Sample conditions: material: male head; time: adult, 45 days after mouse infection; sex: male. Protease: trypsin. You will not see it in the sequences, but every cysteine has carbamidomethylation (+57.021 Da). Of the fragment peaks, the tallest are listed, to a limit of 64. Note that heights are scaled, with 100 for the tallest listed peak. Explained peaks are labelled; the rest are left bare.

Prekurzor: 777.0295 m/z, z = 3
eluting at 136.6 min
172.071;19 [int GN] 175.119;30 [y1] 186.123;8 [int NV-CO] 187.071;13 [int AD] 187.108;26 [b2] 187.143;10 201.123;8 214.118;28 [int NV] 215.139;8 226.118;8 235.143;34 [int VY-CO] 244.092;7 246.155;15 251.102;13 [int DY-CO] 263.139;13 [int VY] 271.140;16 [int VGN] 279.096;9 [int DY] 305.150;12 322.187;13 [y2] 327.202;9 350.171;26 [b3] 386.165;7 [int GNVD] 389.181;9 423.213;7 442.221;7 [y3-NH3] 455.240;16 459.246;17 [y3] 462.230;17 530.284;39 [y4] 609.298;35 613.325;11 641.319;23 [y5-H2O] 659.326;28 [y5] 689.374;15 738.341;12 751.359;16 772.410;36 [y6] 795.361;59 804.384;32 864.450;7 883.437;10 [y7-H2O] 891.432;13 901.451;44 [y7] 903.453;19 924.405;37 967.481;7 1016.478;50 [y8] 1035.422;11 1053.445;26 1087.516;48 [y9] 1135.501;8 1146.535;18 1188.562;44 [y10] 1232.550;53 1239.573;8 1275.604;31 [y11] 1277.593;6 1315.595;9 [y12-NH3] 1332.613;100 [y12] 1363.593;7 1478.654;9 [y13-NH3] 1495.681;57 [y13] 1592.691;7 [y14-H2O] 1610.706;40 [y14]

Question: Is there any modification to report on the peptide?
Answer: No.

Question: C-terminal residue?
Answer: It is arginine (R).

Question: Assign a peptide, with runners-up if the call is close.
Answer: SVYVGNVDYGSTADELEAHFR (99%)

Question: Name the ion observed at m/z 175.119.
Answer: Identity of m/z 175.119: y1 - the last residue (R), charge 1+.

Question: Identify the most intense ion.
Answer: Assignment for m/z 1332.613: y12, i.e. the last 12 residues (GSTADELEAHFR), charge 1+.

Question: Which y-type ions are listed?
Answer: y1, y2, y3, y4, y5, y6, y7, y8, y9, y10, y11, y12, y13 and y14.